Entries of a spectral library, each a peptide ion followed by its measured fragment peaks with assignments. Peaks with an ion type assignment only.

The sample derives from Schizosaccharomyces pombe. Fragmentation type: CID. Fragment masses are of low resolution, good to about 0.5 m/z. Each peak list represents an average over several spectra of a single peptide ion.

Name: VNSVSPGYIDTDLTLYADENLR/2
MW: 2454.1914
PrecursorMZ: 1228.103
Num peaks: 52
531.40 19 y4
646.40 21 y5
717.50 48 y6
718.40 11 y6+i
786.50 5 b8-H2O
787.30 6 b8-NH3
880.40 100 y7
881.40 27 y7+i
899.40 6 b9-H2O
900.50 8 b9-NH3
917.50 8 b9
976.10 11 y17-H2O^2
976.50 11 y8-NH3
985.10 84 y17^2
993.50 35 y8
994.50 10 y8+i
1028.80 80 y18^2
1032.50 6 b10
1078.40 8 y19^2
1094.60 39 y9
1095.50 11 y9+i
1121.80 15 y20^2
1207.60 23 y10
1208.70 10 y10+i
1322.70 19 y11
1323.80 7 y11+i
1344.50 6 b13-NH3
1423.60 27 y12
1424.70 14 y12+i
1444.70 7 b14-H2O
1462.80 6 b14
1538.70 54 y13
1539.70 30 y13+i
1557.70 12 b15-H2O
1575.70 15 b15
1576.70 9 b15+i
1651.80 40 y14
1652.80 20 y14+i
1720.80 10 b16-H2O
1721.70 8 b16-H2O+i
1738.80 10 b16
1739.70 8 b16+i
1809.80 6 b17
1814.90 5 y15
1815.90 6 y15+i
1871.80 10 y16
1872.80 7 y16+i
1925.00 7 b18
1925.80 5 b18+i
1950.90 6 y17-H2O
1968.90 76 y17
1969.90 61 y17+i
Probability: 99%

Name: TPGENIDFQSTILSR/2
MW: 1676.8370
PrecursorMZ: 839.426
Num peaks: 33
262.20 5 y2
375.30 14 y3
385.30 6 b4
482.30 8 b5-NH3
488.40 10 y4
499.30 5 b5
589.40 11 y5
594.30 8 b6-H2O
595.40 9 b6-NH3
612.40 6 b6
658.40 12 y6-H2O
676.50 35 y6
677.40 7 y6+i
709.40 5 b7-H2O
727.30 19 b7
728.30 6 b7+i
789.00 27 y14^2
804.50 40 y7
805.50 10 y7+i
830.30 25 p-H2O^2
951.50 57 y8
952.60 22 y8+i
974.60 5 a9
1002.50 7 b9
1066.50 100 y9
1067.50 38 y9+i
1179.60 25 y10
1180.70 10 y10+i
1293.60 29 y11
1294.70 13 y11+i
1303.70 5 b12
1479.80 10 y13
1480.80 8 y13+i
Probability: 99%